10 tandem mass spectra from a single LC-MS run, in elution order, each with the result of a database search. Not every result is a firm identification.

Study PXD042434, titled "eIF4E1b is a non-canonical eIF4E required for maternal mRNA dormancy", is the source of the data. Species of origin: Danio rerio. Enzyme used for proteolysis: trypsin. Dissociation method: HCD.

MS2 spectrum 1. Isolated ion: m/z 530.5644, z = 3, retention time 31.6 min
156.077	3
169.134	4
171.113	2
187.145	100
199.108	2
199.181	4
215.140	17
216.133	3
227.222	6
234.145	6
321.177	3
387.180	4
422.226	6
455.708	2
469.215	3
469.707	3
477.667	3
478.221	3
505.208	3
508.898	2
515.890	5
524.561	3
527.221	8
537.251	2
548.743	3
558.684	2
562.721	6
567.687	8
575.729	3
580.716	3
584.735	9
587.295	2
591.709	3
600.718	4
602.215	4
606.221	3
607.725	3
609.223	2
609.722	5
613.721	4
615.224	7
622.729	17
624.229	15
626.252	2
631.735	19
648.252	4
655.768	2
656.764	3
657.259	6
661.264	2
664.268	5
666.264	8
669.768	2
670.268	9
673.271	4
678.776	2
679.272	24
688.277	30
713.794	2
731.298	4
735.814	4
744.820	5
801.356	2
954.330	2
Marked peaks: nothing assigned
Shortlist: unknown
Neutral mass: 1588.671 Da

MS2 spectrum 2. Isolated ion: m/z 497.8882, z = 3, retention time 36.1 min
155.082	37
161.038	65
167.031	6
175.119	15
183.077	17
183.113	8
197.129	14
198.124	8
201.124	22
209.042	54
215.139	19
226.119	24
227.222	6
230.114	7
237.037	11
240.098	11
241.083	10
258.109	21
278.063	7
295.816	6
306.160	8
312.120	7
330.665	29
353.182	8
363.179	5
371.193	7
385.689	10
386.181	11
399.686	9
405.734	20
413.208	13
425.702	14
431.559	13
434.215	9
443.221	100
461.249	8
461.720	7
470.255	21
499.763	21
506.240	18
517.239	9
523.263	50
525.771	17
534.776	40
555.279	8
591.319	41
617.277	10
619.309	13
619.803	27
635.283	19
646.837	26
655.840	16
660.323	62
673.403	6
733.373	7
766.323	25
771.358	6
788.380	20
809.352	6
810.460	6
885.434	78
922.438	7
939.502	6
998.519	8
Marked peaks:
175.12: y1 +R
523.26: y4 +GYQ
660.32: y5 +H
330.67: y5(2+)
788.38: y6 +Q
885.43: y7 +P
443.22: y7(2+)
998.52: y8 +L
499.76: y8(2+)
237.04: b2 +SC[+45.9877]
506.24: y4-NH3
771.36: y6-NH3
386.18: y6-NH3(2+)
555.28: y9-H2O(2+)
619.31: y10-H2O(2+)
619.80: y10-NH3(2+)
209.04: a2
198.12: internal-PQ-CO
226.12: internal-PQ
230.11: internal-QE-CO
240.10: internal-QE-H2O
258.11: internal-QE
278.06: internal-C[+45.9877]Q
353.18: internal-QEL-H2O
363.18: internal-PQH
371.19: internal-QEL
Shortlist:
#1 SC[+45.9877]QELPQHGYQR: 0.90
Neutral mass: 1490.643 Da

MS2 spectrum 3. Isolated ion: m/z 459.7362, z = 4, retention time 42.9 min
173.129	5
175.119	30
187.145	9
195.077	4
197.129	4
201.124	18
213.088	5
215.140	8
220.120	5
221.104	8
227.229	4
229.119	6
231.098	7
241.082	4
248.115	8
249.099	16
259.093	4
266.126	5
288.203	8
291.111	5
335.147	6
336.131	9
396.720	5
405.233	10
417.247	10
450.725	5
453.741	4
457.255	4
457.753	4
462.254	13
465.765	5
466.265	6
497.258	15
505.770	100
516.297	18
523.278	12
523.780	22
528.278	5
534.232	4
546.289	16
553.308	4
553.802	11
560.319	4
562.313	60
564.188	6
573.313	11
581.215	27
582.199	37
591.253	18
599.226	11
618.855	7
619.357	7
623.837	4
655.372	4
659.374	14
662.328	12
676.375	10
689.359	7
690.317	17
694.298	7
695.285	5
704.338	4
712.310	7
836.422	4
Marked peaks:
175.12: y1 +R
516.30: y4 +PLM
405.23: y6(2+) +HR
462.25: y7(2+) +N
505.77: y8(2+) +S
562.31: y9(2+) +L
618.86: y10(2+) +I
676.38: y11(2+) +D
266.13: b2 +QH
599.23: b5 +SMD
712.31: b6 +I
655.37: y5-NH3
396.72: y6-NH3(2+)
453.74: y7-NH3(2+)
497.26: y8-NH3(2+)
553.31: y9-H2O(2+)
553.80: y9-NH3(2+)
248.12: b2-H2O
249.10: b2-NH3
335.15: b3-H2O
336.13: b3-NH3
581.22: b5-H2O
582.20: b5-NH3
291.11: b5-H2O(2+)
694.30: b6-H2O
695.29: b6-NH3
173.13: internal-LS-CO
201.12: internal-LS
229.12: internal-DI
619.36: y10(2+) isotope
Shortlist:
#1 QHSMDILSNHRPLMR with an M+1 precursor: 0.99
Modifications: none | Monoisotopic mass: 1833.9090 Da | Explained intensity: 64% | Neutral mass: 1834.916 Da (M+1 peak)

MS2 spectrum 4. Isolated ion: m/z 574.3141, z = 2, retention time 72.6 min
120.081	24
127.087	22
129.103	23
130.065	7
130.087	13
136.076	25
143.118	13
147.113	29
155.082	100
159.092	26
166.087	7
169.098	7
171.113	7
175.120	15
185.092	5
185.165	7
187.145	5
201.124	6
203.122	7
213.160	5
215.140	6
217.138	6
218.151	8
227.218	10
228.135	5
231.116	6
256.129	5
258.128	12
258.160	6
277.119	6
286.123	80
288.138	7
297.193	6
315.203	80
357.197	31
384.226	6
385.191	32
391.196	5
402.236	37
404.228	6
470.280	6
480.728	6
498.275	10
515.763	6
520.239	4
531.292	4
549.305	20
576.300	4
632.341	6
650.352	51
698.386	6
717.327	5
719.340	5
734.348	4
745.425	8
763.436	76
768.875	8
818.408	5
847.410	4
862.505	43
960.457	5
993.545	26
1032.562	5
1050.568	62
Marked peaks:
147.11: y1 +K
218.15: y2 +A
315.20: y3 +P
402.24: y4 +S
549.31: y5 +F
650.35: y6 +T
763.44: y7 +L
862.51: y8 +V
993.55: y9 +M
1050.57: y10 +G
155.08: b2 +PG
286.12: b3 +M
385.19: b4 +V
498.28: b5 +L
129.10: y1-H2O
130.09: y1-NH3
201.12: y2-NH3
297.19: y3-H2O
384.23: y4-H2O
531.29: y5-H2O
632.34: y6-H2O
745.43: y7-H2O
1032.56: y10-H2O
127.09: a2
258.13: a3
357.20: a4
470.28: a5
169.10: internal-PA
185.09: internal-SP
185.17: internal-VL-CO
187.15: internal-LT-CO
203.12: internal-MV-CO
213.16: internal-VL
215.14: internal-LT
231.12: internal-MV
256.13: internal-SPA
288.14: internal-GMV
120.08: imm(F)
Shortlist:
#1 PGMVLTFSPAK: 0.99
Modifications: none | Monoisotopic mass: 1146.6107 Da | Explained intensity: 81% | Neutral mass: 1146.614 Da

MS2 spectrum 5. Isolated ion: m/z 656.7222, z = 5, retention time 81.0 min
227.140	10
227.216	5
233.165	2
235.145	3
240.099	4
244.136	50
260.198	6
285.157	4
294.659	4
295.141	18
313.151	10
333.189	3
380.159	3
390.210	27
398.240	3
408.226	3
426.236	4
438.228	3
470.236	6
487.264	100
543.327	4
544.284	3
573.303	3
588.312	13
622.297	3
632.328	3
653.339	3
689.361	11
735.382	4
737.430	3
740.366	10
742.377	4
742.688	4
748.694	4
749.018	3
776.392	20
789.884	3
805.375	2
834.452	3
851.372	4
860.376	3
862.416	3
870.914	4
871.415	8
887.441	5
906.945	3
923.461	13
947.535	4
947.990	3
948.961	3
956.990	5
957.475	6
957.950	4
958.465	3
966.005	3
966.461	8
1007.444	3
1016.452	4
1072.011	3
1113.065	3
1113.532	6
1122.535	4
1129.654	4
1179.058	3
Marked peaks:
333.19: y3 +GTR
390.21: y4 +G
487.26: y5 +P
244.14: y5(2+)
588.31: y6 +T
294.66: y6(2+)
689.36: y7 +T
776.39: y8 +S
923.46: y9 +F
1113.53: y22(2+)
470.24: y5-NH3
313.15: internal-TPGG
Shortlist:
#1 SIHEKSWSPLPDSYSQTPGGTVFSTTPGGTR with an M+2 precursor: 0.85
#2 something else: 0.15
Modifications: none | Monoisotopic mass: 3276.5687 Da | Explained intensity: 55% | Neutral mass: 3278.575 Da (M+2 peak)

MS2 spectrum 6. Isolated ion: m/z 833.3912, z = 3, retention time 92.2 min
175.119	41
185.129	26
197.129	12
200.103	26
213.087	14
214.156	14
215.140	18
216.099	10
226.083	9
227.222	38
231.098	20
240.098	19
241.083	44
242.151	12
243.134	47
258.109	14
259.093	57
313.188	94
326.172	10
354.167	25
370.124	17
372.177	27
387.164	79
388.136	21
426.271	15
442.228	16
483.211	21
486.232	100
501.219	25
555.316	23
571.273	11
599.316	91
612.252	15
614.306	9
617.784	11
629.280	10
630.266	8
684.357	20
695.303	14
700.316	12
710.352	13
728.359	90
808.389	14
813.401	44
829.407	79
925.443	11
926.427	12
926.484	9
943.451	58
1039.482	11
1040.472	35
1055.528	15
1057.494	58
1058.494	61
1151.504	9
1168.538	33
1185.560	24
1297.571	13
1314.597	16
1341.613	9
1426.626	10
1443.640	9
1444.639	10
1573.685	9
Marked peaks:
175.12: y1 +R
387.16: y3 +N(-17.03)D
486.23: y4 +V
599.32: y5 +L
728.36: y6 +E
829.41: y7 +T
943.45: y8 +N
1057.49: y9 +N
1185.56: y10 +Q
1314.60: y11 +E
1443.64: y12 +E
185.13: b2 +IA
313.19: b3 +Q
426.27: b4 +L
555.32: b5 +E
684.36: b6 +E
813.40: b7 +E
926.48: b8 +L
1055.53: b9 +E
710.35: y6-H2O
925.44: y8-H2O
926.43: y8-NH3
1039.48: y9-H2O
1040.47: y9-NH3
1297.57: y11-NH3
200.10: internal-AQ
213.09: internal-TE-H2O
214.16: internal-QL-CO
215.14: internal-LE-CO
216.10: internal-NT
231.10: internal-TE
240.10: internal-EQ-H2O
241.08: internal-EE-H2O
242.15: internal-QL
243.13: internal-LE
258.11: internal-EQ
259.09: internal-EE
354.17: internal-LEE-H2O
370.12: internal-EEE-H2O
372.18: internal-LEE
388.14: internal-EEE
442.23: internal-AQLE
501.22: internal-LEEE
1058.49: y9 isotope
1444.64: y12 isotope
Shortlist:
#1 IAQLEEELEEEQNNTELVN(-17.03)DR: 0.75
#2 something else: 0.25
Neutral mass: 2497.152 Da

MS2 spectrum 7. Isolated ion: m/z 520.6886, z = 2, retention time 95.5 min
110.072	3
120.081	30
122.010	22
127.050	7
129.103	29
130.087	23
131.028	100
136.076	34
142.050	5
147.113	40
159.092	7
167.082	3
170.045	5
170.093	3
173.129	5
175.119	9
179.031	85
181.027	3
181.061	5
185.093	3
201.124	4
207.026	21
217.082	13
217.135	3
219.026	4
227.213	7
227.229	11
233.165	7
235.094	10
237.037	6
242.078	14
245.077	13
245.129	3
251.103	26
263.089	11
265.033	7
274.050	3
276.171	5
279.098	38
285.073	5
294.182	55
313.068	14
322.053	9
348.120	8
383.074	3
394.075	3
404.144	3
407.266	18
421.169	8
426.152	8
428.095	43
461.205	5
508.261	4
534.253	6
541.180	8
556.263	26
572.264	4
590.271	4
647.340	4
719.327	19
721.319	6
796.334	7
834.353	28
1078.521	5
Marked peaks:
147.11: y1 +K
294.18: y2 +F
407.27: y3 +L
556.26: y4 +C[+45.9877]
719.33: y5 +Y
834.35: y6 +D
207.03: b2 +GC[+45.9877]
322.05: b3 +D
129.10: y1-H2O
130.09: y1-NH3
276.17: y2-H2O
179.03: a2
235.09: internal-C[+45.9877]L-CO
237.04: internal-C[+45.9877]D-CO
251.10: internal-DY-CO
263.09: internal-C[+45.9877]L
265.03: internal-C[+45.9877]D
279.10: internal-DY
285.07: internal-YC[+45.9877]-CO
313.07: internal-YC[+45.9877]
426.15: internal-YC[+45.9877]L
428.10: internal-C[+45.9877]DY
541.18: internal-DYC[+45.9877]L
120.08: imm(F)
136.08: imm(Y)
Shortlist:
#1 GC[+45.9877]DYC[+45.9877]LFK: 0.90
Neutral mass: 1039.363 Da

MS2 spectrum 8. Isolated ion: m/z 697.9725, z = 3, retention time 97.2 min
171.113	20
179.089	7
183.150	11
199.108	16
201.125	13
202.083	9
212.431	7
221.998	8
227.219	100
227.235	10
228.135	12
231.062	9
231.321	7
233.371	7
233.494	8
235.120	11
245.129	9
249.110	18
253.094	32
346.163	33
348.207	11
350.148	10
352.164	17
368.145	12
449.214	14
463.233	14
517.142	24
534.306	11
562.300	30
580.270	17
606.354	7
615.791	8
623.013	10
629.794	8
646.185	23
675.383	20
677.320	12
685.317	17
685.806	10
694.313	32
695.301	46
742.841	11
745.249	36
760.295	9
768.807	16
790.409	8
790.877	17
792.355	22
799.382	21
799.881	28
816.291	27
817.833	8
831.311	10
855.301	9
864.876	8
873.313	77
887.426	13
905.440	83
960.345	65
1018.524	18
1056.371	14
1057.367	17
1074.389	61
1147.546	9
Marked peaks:
249.11: y2 +TE
346.16: y3 +P
646.19: y5 +E[+21.9819]C[+45.9877]
745.25: y6 +V
816.29: y7 +A
873.31: y8 +G
960.35: y9 +S
1074.39: y10 +N
348.21: b3 +LPH
463.23: b4 +D
562.30: b5 +V
675.38: b6 +I
790.41: b7 +D
905.44: b8 +D
1018.52: b9 +I
799.38: b15(2+)
855.30: y8-H2O
1056.37: y10-H2O
1057.37: y10-NH3
887.43: b8-H2O
864.88: b16-H2O(2+)
183.15: a2
534.31: a5
171.11: internal-AV
199.11: internal-PT
202.08: internal-NS
228.14: internal-IN
231.06: internal-DD
235.12: internal-PH
253.09: internal-HD
350.15: internal-PHD
352.16: internal-HDV
449.21: internal-PHDV
799.88: b15(2+) isotope
Shortlist:
#1 LPHDVIDDINSGAVEC(+45.99)PTE plus a sodium ion in place of a proton (+21.982 Da), site not determined: 0.40
#2 something else: 0.60
Neutral mass: 2090.896 Da

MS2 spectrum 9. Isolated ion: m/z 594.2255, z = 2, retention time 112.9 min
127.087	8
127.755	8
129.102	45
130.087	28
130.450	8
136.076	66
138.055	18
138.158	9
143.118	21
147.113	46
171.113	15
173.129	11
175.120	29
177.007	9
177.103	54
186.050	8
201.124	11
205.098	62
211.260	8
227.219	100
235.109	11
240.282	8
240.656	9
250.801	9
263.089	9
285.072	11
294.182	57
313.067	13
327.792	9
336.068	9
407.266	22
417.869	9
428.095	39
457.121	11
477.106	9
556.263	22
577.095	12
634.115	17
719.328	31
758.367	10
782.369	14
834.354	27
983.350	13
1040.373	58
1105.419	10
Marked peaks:
147.11: y1 +K
294.18: y2 +F
407.27: y3 +L
556.26: y4 +C[+45.9877]
719.33: y5 +Y
834.35: y6 +D
983.35: y7 +C[+45.9877]
1040.37: y8 +G
205.10: b2 +FG
129.10: y1-H2O
130.09: y1-NH3
177.10: a2
263.09: internal-C[+45.9877]L
285.07: internal-YC[+45.9877]-CO
313.07: internal-YC[+45.9877]
428.10: internal-C[+45.9877]DY
577.10: internal-C[+45.9877]DYC[+45.9877]
136.08: imm(Y)
Shortlist:
#1 FGC[+45.9877]DYC[+45.9877]LFK: 0.90
Neutral mass: 1186.436 Da

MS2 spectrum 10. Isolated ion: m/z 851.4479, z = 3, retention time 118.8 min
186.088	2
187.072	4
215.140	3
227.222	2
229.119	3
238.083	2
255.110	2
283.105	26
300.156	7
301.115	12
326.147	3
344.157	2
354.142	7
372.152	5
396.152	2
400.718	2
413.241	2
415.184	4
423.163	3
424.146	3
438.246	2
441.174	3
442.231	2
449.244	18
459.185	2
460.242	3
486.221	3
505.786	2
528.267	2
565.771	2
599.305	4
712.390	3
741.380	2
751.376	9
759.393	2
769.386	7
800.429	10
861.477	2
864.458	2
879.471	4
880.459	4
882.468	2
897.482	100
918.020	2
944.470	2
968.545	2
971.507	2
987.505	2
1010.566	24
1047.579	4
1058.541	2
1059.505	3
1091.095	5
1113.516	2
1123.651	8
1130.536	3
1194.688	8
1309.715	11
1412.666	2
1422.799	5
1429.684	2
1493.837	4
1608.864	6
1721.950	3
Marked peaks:
460.24: y4
800.43: y7 +PSR
400.72: y7(2+)
897.48: y8 +P
449.24: y8(2+)
1010.57: y9 +L
505.79: y9(2+)
1123.65: y10 +I
1194.69: y11 +A
1309.72: y12 +D
1422.80: y13 +L
1493.84: y14 +A
1608.86: y15 +D
1721.95: y16 +L
861.48: y16(2+)
918.02: y17(2+) +L
968.55: y18(2+) +T
1047.58: y20(2+) +GT
1091.10: y21(2+) +S
187.07: b2 +EG
301.12: b3 +N
372.15: b4 +A
459.19: b5 +S
944.47: b10
1059.51: b11 +D
1130.54: b12 +A
1429.68: b15 +LDA
442.23: y4-H2O
879.47: y8-H2O
880.46: y8-NH3
283.11: b3-H2O
354.14: b4-H2O
441.17: b5-H2O
1113.52: b12-NH3
1412.67: b15-NH3
344.16: a4
186.09: internal-NA
215.14: internal-TL
229.12: internal-LD
300.16: internal-LDA
413.24: internal-LLDA
415.18: internal-DALD
438.25: internal-PPSR
Shortlist:
#1 EGNASGTTLLDALDAILPPSRPTDK: 0.99
Modifications: none | Monoisotopic mass: 2551.3130 Da | Explained intensity: 84% | Neutral mass: 2551.322 Da